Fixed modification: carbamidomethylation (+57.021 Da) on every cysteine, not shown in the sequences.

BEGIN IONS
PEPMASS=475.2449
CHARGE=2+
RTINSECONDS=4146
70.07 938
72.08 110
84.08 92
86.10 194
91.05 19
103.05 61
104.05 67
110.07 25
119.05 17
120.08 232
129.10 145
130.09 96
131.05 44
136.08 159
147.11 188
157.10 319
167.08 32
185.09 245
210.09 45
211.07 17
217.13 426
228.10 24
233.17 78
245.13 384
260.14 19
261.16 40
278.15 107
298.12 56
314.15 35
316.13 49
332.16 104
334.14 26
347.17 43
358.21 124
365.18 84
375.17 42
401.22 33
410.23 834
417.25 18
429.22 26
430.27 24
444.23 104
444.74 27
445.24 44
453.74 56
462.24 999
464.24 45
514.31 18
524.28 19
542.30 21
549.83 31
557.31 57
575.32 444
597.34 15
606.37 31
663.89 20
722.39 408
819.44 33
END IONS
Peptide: (+43.01)-SPFLPSMK
Estimated confidence: firm
Alternative assignments: none found
Calculated monoisotopic mass: 948.4739 Da
Error: +1.4 ppm
Explained intensity: 89%
Cleavages seen: 7 of 7
Neutral mass: 948.475 Da
Peaks accounted for: 147.11 y1, 278.15 y2, 365.18 y3, 462.24 y4, 575.32 y5, 722.39 y6, 819.44 y7, 410.23 y7^2, 131.05 b1, 228.10 b2, 375.17 b3, 129.10 y1-H2O, 130.09 y1-NH3, 260.14 y2-H2O, 444.23 y4-H2O, 557.31 y5-H2O, 401.22 y7-H2O^2, 210.09 b2-H2O, 103.05 a1, 347.17 a3, 157.10 internal PS-CO, 167.08 internal PS-H2O, 185.09 internal PS, 217.13 internal PF-CO, 233.17 internal FL-CO, 245.13 internal PF, 261.16 internal FL, 298.12 internal PSM-H2O, 316.13 internal PSM, 358.21 internal PFL, 429.22 internal LPSM, 542.30 internal PFLPS, 70.07 immonium P, 84.08 immonium K-NH3, 86.10 immonium L/I, 104.05 immonium M, 120.08 immonium F

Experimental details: The material is from Homo sapiens. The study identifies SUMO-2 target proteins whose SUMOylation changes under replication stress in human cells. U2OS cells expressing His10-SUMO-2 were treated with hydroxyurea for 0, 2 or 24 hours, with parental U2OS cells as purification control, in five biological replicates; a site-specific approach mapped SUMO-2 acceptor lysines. The sample: strain: U2OS; treatment: hydroxyurea; time: 24 h; extract: His10-SUMO-2 conjugate purification (denaturing). The digesting enzyme was trypsin. Peptides were fragmented with HCD.